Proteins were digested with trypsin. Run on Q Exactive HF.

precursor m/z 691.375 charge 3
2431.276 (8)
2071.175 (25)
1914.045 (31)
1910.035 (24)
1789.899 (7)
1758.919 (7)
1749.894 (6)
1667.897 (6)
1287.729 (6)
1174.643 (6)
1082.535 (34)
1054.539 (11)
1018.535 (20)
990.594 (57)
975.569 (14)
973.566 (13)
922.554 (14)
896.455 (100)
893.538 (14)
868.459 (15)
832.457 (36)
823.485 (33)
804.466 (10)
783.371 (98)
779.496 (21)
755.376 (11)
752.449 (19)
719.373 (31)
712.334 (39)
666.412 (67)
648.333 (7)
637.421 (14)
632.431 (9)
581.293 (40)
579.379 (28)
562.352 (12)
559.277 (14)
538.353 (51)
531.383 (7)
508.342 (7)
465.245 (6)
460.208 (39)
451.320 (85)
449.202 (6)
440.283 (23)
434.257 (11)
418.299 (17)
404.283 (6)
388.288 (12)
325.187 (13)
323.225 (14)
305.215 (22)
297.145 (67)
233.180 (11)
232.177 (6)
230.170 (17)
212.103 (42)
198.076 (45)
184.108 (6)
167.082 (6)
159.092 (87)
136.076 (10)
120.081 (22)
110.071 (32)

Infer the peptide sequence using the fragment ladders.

The neutral mass calculated from the precursor m/z 691.375 and charge 3+ is 2071.103 Da.

Reading the y ions from the C-terminus, with water plus a proton (19.018) as the start:
y1 451.320: +432.302 = K(+304.21)
y2 579.379: +128.059 = Q
y3 666.412: +87.033 = S
y4 779.496: +113.084 = L/I
y5 893.538: +114.042 = N
y6 990.594: +97.056 = P
Going from the last y ion to the whole peptide (MH+): 1081.52 = an open gap

b ladder from the N-terminus, baseline proton = 1.007:
b1 434.257: +433.250 = E with the terminal +304.21
b2 581.293: +147.036 = M(+15.99)
b3 712.334: +131.041 = M
b4 783.371: +71.037 = A
b5 896.455: +113.084 = L/I
b6 1082.535: +186.080 = W

The peptide (tmtpro)-EM(ox)MAIWPNLSQK(tmtpro) is the match, with a theoretical mass of 2071.109 Da. The mass differences alone cannot distinguish L from I.

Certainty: 98%
Assignments: y1 = 451.320 | y2 = 579.379 | y3 = 666.412 | y4 = 779.496 | y5 = 893.538 | y6 = 990.594 | b1 = 434.257 | b2 = 581.293 | b3 = 712.334 | b4 = 783.371 | b5 = 896.455 | b6 = 1082.535 | y2-17 = 562.352 | y6-17 = 973.566 | b3-64 = 648.333 | b4-64 = 719.373 | b5-64 = 832.457 | b6-64 = 1018.535 | a4 = 755.376 | a5 = 868.459 | a6 = 1054.539 | internal-PN-28 = 184.108 | internal-PN = 212.103 | internal-PNL = 325.187 | immonium W = 159.092 | whole tag = 305.215